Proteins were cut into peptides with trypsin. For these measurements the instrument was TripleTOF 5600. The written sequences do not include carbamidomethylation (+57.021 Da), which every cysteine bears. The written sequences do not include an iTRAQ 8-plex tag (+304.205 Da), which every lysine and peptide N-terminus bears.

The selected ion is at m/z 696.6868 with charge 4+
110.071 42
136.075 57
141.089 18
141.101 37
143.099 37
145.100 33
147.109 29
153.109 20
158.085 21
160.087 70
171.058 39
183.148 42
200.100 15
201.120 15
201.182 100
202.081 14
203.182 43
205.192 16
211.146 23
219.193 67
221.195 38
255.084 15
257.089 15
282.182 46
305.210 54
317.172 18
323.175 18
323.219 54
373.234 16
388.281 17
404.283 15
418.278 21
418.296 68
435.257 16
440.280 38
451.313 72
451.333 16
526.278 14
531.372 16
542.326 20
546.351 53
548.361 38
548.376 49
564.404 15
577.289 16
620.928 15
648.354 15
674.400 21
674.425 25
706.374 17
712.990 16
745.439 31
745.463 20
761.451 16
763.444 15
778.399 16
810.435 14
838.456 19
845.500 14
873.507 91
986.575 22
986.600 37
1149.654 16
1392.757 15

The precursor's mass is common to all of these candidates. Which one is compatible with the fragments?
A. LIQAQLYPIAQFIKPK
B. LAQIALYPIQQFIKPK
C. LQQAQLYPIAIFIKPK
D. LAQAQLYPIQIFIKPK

Answer: C

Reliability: 99%
Fragment assignments: 451.313: y1+ | 548.376: y2+ | 620.928: y5++ | 712.990: y7++ | 418.296: b1+ | 546.351: b2+ | 674.425: b3+ | 745.463: b4+ | 873.507: b5+ | 986.600: b6+ | 1149.654: b7+ | 282.182: internal PIA | 136.075: Imm-Y